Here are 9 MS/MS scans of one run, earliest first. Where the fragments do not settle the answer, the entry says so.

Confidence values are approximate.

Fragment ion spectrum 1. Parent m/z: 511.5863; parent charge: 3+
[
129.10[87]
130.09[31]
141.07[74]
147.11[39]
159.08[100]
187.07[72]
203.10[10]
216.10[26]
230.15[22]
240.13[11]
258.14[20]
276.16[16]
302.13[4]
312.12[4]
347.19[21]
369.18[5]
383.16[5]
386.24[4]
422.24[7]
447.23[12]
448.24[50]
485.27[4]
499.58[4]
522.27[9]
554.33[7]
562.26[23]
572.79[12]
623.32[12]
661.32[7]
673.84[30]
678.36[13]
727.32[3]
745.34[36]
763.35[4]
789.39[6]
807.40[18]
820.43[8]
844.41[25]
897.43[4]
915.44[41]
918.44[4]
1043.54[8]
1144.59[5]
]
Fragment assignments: {"147.11": "y1", "276.16": "y2", "347.19": "y3", "448.24": "y4", "745.34": "y7", "844.41": "y8", "915.44": "y9", "1043.54": "y10", "522.27": "y10^2", "1144.59": "y11", "572.79": "y11^2", "623.32": "y12^2", "673.84": "y13^2", "187.07": "b2", "129.10": "y1-H2O", "130.09": "y1-NH3", "258.14": "y2-H2O", "727.32": "y7-H2O", "897.43": "y9-H2O", "159.08": "a2", "203.10": "TT internal", "230.15": "TK internal", "302.13": "AET internal"}
Peptide: GETTTKAVD[-18.0106]AETAEK (confidence 55%) or GETTTKAVDAE[-18.0106]TAEK (confidence 30%)
The site of the modification is ambiguous.
Protein: Immunoglobulin G-binding protein G (spg, P06654); Species: Streptococcus sp.; Measured neutral mass: 1531.737 Da

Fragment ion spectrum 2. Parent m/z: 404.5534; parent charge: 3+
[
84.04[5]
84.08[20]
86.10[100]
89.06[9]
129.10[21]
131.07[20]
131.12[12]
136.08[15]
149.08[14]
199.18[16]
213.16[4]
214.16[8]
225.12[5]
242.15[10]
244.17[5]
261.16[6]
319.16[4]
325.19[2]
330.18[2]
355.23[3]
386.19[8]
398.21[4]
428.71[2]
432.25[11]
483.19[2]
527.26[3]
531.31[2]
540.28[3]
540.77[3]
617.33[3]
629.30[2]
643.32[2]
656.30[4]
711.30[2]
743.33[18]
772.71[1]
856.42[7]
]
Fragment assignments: {"261.16": "y2", "398.21": "y3", "527.26": "y4", "656.30": "y5", "743.33": "y6", "856.42": "y7", "428.71": "y7^2", "242.15": "b2", "355.23": "b3", "129.10": "y1-H2O", "540.28": "y9-H2O^2", "540.77": "y9-NH3^2", "225.12": "b2-NH3", "214.16": "a2", "84.04": "imm. E-H2O", "84.08": "imm. K-NH3", "86.10": "imm. L/I"}
Peptide: IQLLSEEHNK isolated at M+1 (confidence 99%)
Protein: Eukaryotic translation initiation factor 3 subunit A (PF3D7_1212700, Q8I5S6); Species: Plasmodium falciparum; Measured neutral mass: 1210.638 Da (M+1 peak)

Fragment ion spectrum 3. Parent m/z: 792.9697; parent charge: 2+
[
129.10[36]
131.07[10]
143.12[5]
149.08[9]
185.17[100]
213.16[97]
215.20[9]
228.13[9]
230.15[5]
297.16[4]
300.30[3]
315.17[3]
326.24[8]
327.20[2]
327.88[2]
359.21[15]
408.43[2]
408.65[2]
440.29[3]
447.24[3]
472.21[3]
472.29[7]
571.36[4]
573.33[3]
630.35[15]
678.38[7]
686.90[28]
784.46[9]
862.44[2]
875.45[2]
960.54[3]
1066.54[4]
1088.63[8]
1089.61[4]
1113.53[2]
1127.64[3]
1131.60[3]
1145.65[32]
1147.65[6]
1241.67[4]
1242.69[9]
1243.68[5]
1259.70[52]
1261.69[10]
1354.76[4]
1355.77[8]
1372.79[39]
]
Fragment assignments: {"230.15": "y2", "960.54": "y9", "1088.63": "y10", "1145.65": "y11", "573.33": "y11^2", "1259.70": "y12", "630.35": "y12^2", "1372.79": "y13", "686.90": "y13^2", "213.16": "b2", "326.24": "b3", "440.29": "b4", "129.10": "y1-H2O", "1127.64": "y11-H2O", "1354.76": "y13-H2O", "678.38": "y13-NH3^2", "185.17": "a2", "784.46": "precursor-NH3^2", "228.13": "IN internal", "297.16": "KGE-H2O internal", "315.17": "KGE internal", "327.20": "VIN internal"}
Peptide: LVINGKTLKGETTT[-18.0106]K (confidence 15%) or LVINGKTLKGET[-18.0106]TTK (confidence 5%) or LVINGKTLKGETT[-18.0106]TK (confidence 5%) or LVINGKT[-18.0106]LKGETTTK (confidence 5%)
The site of the modification is ambiguous.
Measured neutral mass: 1583.925 Da

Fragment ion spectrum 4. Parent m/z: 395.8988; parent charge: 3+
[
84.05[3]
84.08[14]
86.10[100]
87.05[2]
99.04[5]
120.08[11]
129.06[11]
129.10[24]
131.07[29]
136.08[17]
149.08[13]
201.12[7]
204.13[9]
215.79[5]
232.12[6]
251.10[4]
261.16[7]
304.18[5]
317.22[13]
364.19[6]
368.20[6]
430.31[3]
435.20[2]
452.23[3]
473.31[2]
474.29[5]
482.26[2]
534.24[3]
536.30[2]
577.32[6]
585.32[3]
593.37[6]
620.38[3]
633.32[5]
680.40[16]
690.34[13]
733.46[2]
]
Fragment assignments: {"261.16": "y2", "473.31": "y4", "620.38": "y5", "733.46": "y6", "536.30": "y9^2", "452.23": "b4", "129.10": "y1-H2O", "435.20": "b4-NH3", "84.08": "imm. K-NH3", "86.10": "imm. L/I", "120.08": "imm. F"}
Peptide: INSHIFVLNK isolated at M+1 (confidence 90%)
Protein: Kelch protein K10 (PF3D7_1022600, Q8IJH9); Species: Plasmodium falciparum; Measured neutral mass: 1184.675 Da (M+1 peak)

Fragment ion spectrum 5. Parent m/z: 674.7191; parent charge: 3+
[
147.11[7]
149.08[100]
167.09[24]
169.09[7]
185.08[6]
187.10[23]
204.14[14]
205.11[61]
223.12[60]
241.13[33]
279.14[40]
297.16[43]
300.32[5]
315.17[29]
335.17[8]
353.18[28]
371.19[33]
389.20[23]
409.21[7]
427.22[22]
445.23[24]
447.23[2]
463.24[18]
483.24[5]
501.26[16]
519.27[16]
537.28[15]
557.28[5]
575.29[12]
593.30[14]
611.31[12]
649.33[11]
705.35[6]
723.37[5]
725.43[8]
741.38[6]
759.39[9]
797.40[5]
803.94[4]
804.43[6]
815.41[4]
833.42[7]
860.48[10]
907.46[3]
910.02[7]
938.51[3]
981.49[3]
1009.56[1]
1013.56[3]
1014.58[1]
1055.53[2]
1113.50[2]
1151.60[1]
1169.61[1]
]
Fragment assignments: {"147.11": "y1", "204.14": "y2", "725.43": "b6", "803.94": "b15^2", "860.48": "b16^2", "910.02": "b17^2"}
Peptide: RQVLLN[+0.9840]GVQPSRADALVGK (confidence 55%)
Measured neutral mass: 2021.135 Da

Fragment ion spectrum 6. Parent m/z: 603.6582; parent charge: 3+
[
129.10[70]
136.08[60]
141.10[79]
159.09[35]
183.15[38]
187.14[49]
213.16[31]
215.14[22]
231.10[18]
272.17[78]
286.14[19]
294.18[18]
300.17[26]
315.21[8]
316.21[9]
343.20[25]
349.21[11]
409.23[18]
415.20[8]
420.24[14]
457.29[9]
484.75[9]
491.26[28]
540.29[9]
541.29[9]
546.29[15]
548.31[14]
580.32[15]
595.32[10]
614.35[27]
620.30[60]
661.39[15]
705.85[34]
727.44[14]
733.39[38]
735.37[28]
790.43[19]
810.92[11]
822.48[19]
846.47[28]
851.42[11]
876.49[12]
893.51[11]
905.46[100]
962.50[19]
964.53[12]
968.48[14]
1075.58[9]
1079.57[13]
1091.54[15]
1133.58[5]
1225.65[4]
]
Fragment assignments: {"491.26": "y4", "620.30": "y5", "733.39": "y6", "846.47": "y7", "735.37": "b6", "962.50": "b8", "1075.58": "b9", "136.08": "imm. Y"}
Peptide: KYSNLEVQLIESTQR isolated at M+1 (confidence 90%)
Protein: At4g15545-like C-terminal domain-containing protein (PF3D7_0914400, Q8I308); Species: Plasmodium falciparum; Measured neutral mass: 1807.953 Da (M+1 peak)

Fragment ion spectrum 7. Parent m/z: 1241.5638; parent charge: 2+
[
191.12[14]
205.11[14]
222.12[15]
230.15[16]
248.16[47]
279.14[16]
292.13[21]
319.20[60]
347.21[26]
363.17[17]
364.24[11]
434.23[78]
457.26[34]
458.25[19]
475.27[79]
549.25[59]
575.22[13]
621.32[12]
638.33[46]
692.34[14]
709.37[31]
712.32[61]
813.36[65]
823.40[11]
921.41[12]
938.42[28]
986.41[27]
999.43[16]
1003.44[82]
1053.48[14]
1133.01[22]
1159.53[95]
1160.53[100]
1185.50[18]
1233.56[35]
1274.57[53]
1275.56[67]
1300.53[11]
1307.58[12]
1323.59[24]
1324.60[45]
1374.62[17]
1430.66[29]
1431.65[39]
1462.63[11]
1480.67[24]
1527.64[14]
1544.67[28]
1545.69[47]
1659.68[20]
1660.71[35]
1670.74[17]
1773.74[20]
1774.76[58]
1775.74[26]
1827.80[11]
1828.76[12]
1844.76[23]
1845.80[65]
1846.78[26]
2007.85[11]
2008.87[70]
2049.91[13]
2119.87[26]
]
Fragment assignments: {"248.16": "y2", "319.20": "y3", "434.23": "y4", "549.25": "y5", "712.32": "y6", "813.36": "y7", "1003.44": "y8", "1159.53": "y10", "1274.57": "y11", "1430.66": "y13", "1544.67": "y14", "1659.68": "y15", "1773.74": "y16", "1844.76": "y17", "2007.85": "y18", "347.21": "b3", "475.27": "b4", "638.33": "b5", "709.37": "b6", "823.40": "b7", "938.42": "b8", "1323.59": "b12", "230.15": "y2-H2O", "986.41": "y8-NH3", "1527.64": "y14-NH3", "1827.80": "y17-NH3", "457.26": "b4-H2O", "692.34": "b6-NH3", "921.41": "b8-NH3", "191.12": "a2", "292.13": "QY internal", "363.17": "QYA internal", "1160.53": "y10 isotope", "1431.65": "y13 isotope", "1545.69": "y14 isotope"}
Peptide: AFKQYANDNGVDGVW[+3.9949]TYDDATK (confidence 90%)
Error: +1.9 ppm; Protein: Immunoglobulin G-binding protein G (spg, P06654); Species: Streptococcus sp.; Measured neutral mass: 2481.113 Da

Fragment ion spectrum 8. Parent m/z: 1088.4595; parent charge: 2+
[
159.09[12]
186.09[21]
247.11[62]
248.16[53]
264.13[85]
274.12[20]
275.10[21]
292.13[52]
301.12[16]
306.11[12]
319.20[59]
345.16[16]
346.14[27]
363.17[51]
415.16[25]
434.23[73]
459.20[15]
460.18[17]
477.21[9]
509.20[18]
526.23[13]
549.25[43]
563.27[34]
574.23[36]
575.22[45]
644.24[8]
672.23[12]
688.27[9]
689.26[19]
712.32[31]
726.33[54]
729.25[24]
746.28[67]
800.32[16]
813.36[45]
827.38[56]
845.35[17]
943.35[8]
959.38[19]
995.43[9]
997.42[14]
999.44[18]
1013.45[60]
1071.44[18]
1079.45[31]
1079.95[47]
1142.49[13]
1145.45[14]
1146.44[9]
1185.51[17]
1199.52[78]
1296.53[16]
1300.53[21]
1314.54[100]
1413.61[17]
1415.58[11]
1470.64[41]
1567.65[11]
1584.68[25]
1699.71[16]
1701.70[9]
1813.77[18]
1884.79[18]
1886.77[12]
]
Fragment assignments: none made
Peptide: none found
Measured neutral mass: 2174.904 Da

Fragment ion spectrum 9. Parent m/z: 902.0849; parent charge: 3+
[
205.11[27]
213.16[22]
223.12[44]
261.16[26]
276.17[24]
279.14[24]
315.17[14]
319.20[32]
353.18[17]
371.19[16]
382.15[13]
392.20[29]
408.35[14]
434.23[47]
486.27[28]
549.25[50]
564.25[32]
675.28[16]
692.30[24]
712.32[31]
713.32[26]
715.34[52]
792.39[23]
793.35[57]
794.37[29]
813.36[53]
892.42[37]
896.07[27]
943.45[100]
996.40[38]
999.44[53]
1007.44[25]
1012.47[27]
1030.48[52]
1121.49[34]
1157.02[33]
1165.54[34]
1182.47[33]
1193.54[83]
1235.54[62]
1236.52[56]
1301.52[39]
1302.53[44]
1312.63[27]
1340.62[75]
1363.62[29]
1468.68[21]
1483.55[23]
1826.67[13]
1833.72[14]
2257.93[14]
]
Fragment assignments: {"261.16": "y2", "392.20": "y3", "564.25": "y5", "692.30": "y6", "793.35": "y7", "892.42": "y8", "1007.44": "y9", "1121.49": "y10", "1235.54": "y11", "1363.62": "y12", "486.27": "b4", "715.34": "b6", "943.45": "b8", "1030.48": "b9", "1193.54": "b10", "1340.62": "b11", "1468.68": "b12", "675.28": "y6-NH3", "1012.47": "b9-H2O", "896.07": "precursor-NH3^3", "276.17": "FK internal"}
Peptide: TRLDNDLDSYFKNNDVTQGDMNK isolated at M+1 (confidence 99%)
Protein: FoP domain-containing protein, putative (PF3D7_0519700, C0H4F1); Species: Plasmodium falciparum; Measured neutral mass: 2703.233 Da (M+1 peak)

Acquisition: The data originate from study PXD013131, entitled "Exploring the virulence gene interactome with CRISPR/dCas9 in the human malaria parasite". Taxon: Plasmodium falciparum 3D7. Sample details: strain: 3D7. The peptides result from digestion with trypsin. Instrument used: Q Exactive HF-X. Fragmentation used: HCD.